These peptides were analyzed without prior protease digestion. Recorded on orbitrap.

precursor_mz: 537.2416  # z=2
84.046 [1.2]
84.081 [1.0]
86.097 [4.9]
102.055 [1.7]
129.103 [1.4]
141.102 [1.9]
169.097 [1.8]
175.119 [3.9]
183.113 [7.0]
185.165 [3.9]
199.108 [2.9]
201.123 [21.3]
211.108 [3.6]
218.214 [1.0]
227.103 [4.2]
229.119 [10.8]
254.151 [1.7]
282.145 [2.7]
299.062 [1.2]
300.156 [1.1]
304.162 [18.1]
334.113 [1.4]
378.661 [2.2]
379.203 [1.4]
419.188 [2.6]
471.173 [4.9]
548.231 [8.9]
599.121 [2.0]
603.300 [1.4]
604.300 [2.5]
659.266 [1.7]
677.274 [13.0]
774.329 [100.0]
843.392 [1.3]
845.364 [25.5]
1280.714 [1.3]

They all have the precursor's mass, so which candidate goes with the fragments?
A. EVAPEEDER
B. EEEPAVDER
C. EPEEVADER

EVAPEEDER, choice A. Matched b and y ions stand at 9 for A, 3 for B and 4 for C.

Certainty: firm
Fragment ions: 84.046 [imm(E-H2O)], 102.055 [a1], 141.102 [internal-AP-CO], 169.097 [internal-AP], 175.119 [y1], 199.108 [internal-PE-CO], 201.123 [a2], 211.108 [b2-H2O], 227.103 [internal-PE], 229.119 [b2], 282.145 [b3-H2O], 300.156 [b3], 304.162 [y2], 378.661 [y6-H2O 2+], 419.188 [y3], 471.173 [internal-PEED], 548.231 [y4], 659.266 [y5-H2O], 677.274 [y5], 774.329 [y6], 845.364 [y7]